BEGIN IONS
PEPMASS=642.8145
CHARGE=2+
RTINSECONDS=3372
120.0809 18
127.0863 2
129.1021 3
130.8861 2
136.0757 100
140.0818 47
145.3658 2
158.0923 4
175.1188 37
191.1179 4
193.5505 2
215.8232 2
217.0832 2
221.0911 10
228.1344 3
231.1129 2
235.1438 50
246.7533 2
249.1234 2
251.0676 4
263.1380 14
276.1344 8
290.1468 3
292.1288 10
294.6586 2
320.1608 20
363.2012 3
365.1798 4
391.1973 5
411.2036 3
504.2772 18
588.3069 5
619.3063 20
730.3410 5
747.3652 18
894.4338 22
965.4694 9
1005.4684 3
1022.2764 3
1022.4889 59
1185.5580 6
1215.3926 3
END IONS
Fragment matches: 120.08 = imm. F, 136.08 = imm. Y, 158.09 = y(1)-NH3, 175.12 = y(1), 217.08 = internal TD, 221.09 = internal YG, 235.14 = a(2), 263.14 = b(2), 276.13 = internal FQ, 290.15 = y(2), 292.13 = internal YGA, 320.16 = b(3), 363.20 = a(4), 365.18 = y(6)-H2O²⁺, 391.20 = b(4), 504.28 = y(4), 619.31 = y(5), 730.34 = y(6)-NH3, 747.37 = y(6), 894.43 = b(8), 965.47 = y(8), 1005.47 = y(9)-NH3, 1022.49 = y(9), 1185.56 = y(10)
Suggested sequence: VYGAFQDITDR
Confidence: 99%
Alternative assignments: none
Modifications: none | Matched intensity: 83% | Bonds covered: 10 of 10 | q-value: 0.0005 | Protein match: Sensory/regulatory protein RpfC (GCM10007049_01940, A0A918UJ71) | Precursor neutral mass: 1283.614 Da | Residues whose order the peaks leave open: none

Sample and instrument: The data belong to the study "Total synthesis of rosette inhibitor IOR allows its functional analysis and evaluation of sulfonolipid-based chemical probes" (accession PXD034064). Enzyme: trypsin.